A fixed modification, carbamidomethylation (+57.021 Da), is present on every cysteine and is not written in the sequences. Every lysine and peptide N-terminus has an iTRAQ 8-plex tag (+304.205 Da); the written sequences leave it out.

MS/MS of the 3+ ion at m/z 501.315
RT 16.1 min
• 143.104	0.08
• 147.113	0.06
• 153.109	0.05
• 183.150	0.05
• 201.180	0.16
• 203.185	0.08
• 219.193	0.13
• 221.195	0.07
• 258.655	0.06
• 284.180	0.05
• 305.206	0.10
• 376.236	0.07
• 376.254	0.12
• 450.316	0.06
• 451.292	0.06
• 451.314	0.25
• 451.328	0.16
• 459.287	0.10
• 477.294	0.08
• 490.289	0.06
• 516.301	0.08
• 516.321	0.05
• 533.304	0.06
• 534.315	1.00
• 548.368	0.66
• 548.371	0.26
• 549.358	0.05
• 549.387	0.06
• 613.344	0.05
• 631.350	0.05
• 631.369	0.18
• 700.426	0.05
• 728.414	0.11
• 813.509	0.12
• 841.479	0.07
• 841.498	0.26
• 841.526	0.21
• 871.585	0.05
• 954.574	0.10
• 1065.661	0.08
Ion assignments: 451.314 y1, 548.371 y2, 871.585 y5, 376.254 b1, 477.294 b2, 534.315 b3, 631.369 b4, 728.414 b5, 841.498 b6, 954.574 b7, 459.287 b2-H2O, 516.301 b3-H2O, 700.426 a5, 813.509 a6
Candidate: ATGPPILPK
Probability: 99%
Modifications: only the fixed ones; Theoretical neutral mass: 1500.9489 Da; Share of listed intensity explained: 51%; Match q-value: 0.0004; Precursor neutral mass: 1500.923 Da; Stretches of unproven order: none

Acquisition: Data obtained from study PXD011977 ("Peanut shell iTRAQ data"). The biological source of the sample is Arachis hypogaea. Sample details: run type: fraction series; material: shell; extract: high-pH reversed-phase peptide fraction; itraq channels: mixed treatment conditions. Peptides were produced with trypsin as the protease. The instrument used was TripleTOF 5600.